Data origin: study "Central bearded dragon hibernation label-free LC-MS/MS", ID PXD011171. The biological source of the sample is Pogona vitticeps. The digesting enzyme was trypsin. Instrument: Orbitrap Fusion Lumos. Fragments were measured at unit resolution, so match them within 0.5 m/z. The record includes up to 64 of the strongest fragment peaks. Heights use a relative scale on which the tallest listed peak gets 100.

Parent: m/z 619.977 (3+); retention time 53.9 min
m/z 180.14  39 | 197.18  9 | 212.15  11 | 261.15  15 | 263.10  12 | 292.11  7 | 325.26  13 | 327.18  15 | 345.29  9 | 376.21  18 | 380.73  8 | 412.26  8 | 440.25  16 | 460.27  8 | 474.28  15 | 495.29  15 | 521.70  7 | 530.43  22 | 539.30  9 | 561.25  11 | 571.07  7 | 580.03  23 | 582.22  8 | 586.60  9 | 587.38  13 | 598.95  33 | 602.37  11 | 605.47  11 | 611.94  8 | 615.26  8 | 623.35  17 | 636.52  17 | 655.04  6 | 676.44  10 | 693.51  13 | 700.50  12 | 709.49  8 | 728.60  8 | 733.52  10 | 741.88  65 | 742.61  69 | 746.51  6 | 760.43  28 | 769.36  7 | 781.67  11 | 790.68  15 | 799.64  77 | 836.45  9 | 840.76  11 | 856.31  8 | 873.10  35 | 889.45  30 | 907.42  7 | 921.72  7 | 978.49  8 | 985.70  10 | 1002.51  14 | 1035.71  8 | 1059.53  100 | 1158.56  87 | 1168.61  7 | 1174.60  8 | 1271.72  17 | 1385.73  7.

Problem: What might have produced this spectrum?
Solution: IM(+15.99)DPNIVGLEHYDVAR - secure

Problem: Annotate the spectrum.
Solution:
- b2, 261.15
- y3-H2O, 327.18
- y3, 345.29
- b3, 376.21
- y6^2, 380.73
- y4, 460.27
- y13^3, 495.29
- y9^2, 530.43
- y10-H2O^2, 571.07
- y10^2, 580.03
- b5, 587.38
- y5, 623.35
- y11^2, 636.52
- y12^2, 693.51
- y13^2, 741.88
- y6, 760.43
- y14^2, 799.64
- b8, 856.31
- y15^2, 873.10
- y7, 889.45
- y8, 1002.51
- y9, 1059.53
- y10, 1158.56
- y11, 1271.72
- y12, 1385.73

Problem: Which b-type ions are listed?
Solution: b2, b3, b5 and b8.

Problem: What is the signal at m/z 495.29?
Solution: m/z 495.29 is identified as y13^3, representing the last 13 residues (PNIVGLEHYDVAR), charge 3+.